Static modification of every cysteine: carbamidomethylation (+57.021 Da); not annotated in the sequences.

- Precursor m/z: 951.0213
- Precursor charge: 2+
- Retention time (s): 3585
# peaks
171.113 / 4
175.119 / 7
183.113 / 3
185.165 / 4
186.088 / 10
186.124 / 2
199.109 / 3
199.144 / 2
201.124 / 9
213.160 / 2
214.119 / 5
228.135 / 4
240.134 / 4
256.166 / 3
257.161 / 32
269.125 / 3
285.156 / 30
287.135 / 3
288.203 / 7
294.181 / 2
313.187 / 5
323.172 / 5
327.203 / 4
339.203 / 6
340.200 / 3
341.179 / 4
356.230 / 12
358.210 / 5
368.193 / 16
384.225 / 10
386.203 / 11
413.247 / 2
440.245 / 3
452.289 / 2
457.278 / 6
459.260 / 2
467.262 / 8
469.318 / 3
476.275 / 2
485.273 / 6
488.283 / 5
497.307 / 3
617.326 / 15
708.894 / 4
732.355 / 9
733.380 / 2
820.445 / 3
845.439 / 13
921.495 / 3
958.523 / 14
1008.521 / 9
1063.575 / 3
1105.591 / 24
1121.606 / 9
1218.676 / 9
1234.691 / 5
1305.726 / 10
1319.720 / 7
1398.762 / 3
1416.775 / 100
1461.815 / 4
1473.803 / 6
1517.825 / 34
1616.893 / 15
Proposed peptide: AGGVVTPTLFLLDEAELR - confident, 99%
Modified residues: none
Molecular formula: C86H141N21O27
Theoretical neutral mass: 1900.0306 Da
Error: -1.3 ppm
Share of listed intensity explained: 74%
Cleavages seen: 14 of 17
Species: Frankia alni
Measured neutral mass: 1900.028 Da
Fragment matches: 175.119 -> y1+; 288.203 -> y2+; 488.283 -> y4+; 617.326 -> y5+; 732.355 -> y6+; 845.439 -> y7+; 958.523 -> y8+; 1105.591 -> y9+; 1218.676 -> y10+; 1319.720 -> y11+; 1416.775 -> y12+; 708.894 -> y12++; 1517.825 -> y13+; 1616.893 -> y14+; 186.088 -> b3+; 285.156 -> b4+; 384.225 -> b5+; 485.273 -> b6+; 1398.762 -> y12-H2O+; 467.262 -> b6-H2O+; 257.161 -> a4+; 356.230 -> a5+; 457.278 -> a6+; 171.113 -> int(TP-CO); 183.113 -> int(VT-H2O); 199.109 -> int(TP); 199.144 -> int(VV); 201.124 -> int(VT); 214.119 -> int(GGV); 256.166 -> int(GVV); 313.187 -> int(GGVV); 459.260 -> int(PTLF)
Probably co-isolated: VLGGLGVAIISTSSGLLTDK/2 at m/z 951.05, with 213.160 -> b2+; 327.203 -> b4+; 476.275 -> y4+; 497.307 -> b6+; 820.445 -> y8+; 921.495 -> y9+; 1008.521 -> y10+; 1121.606 -> y11+; 1234.691 -> y12+; 1305.726 -> y13+; 1461.815 -> y15+

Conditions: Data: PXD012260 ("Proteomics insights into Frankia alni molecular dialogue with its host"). Species sampled: Frankia alni ACN14a. Experimental condition: strain: ACN14a. The proteins had been digested by trypsin. What were the spectra measured on? Q Exactive.